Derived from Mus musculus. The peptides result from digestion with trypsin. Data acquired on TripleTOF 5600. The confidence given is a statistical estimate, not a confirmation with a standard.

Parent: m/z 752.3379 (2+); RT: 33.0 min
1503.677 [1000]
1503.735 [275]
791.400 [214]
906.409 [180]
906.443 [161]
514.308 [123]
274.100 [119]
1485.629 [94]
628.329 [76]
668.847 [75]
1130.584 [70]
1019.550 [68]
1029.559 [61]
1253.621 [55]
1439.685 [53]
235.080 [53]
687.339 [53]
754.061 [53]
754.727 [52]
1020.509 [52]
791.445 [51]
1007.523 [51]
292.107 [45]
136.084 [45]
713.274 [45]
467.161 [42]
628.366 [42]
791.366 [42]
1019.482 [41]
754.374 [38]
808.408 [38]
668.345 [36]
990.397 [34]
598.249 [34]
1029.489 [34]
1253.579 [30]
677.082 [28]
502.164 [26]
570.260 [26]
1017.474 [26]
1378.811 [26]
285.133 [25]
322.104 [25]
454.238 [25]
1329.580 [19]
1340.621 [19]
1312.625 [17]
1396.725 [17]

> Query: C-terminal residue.
R, arginine.

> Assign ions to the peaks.
514.308 = y4, 791.400 = y6 +YN, 906.443 = y7 +D, 1253.579 = y10 +SM(+15.99)I, 1340.621 = y11 +S, 598.249 = b5, 713.274 = b6 +D, 990.397 = b8 +YN, 1329.580 = b11 +PLE, 467.161 = b4-H2O, 570.260 = a5, 1503.677 = precursor

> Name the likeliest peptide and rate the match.
YSSM(+15.99)IDYNPLER
Estimated probability: 0.99

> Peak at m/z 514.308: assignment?
The peak at m/z 514.308 belongs to y4, i.e. the last 4 residues (PLER), charge 1+.

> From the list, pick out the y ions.
y4, y6, y7, y10 and y11.

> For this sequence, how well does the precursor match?
Theory gives m/z 752.3428; the error is then -6.6 ppm.

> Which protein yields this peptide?
Myocilin (Myoc, O70624), residues 459 to 470; it is shared, with other genes numbering 1.